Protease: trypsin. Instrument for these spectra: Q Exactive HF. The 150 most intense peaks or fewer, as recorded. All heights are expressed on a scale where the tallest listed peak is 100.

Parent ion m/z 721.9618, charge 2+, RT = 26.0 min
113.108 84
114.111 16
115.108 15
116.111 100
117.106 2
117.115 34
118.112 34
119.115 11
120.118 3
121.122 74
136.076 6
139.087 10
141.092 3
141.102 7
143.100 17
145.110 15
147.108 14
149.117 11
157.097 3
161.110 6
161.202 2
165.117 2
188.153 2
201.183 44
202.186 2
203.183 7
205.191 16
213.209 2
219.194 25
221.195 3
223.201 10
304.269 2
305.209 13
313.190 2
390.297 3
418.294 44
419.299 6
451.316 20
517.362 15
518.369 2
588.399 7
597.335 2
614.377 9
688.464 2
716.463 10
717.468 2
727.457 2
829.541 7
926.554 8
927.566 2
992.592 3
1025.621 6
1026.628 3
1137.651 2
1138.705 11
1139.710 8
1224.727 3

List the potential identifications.
[iTRAQ8plex]-LVAQLYK[iTRAQ8plex]
Conf.: near certain

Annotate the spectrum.
| m/z | ion |
|---|---|
| 451.32 | y1 |
| 614.38 | y2 |
| 727.46 | y3 |
| 926.55 | y5 |
| 1025.62 | y6 |
| 418.29 | b1 |
| 517.36 | b2 |
| 588.40 | b3 |
| 716.46 | b4 |
| 829.54 | b5 |
| 992.59 | b6 |
| 390.30 | a1 |
| 688.46 | a4 |
| 136.08 | immonium Y |
| 305.21 | intact tag |
| 113.11 | tag reporter |
| 114.11 | tag reporter |
| 115.11 | tag reporter |
| 116.11 | tag reporter |
| 117.11 | tag reporter |
| 117.12 | tag reporter |
| 118.11 | tag reporter |
| 119.12 | tag reporter |
| 120.12 | tag reporter |
| 121.12 | tag reporter |
| 419.30 | b1 13C |
| 518.37 | b2 13C |
| 717.47 | b4 13C |
| 1026.63 | y6 13C |

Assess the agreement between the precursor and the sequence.
Expected m/z 721.9632; deviation -1.9 ppm.

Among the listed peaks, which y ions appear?
y1, y2, y3, y5 and y6.

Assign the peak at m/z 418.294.
The identity of the m/z 418.294 peak is b1: the first residue (L), charge 1+.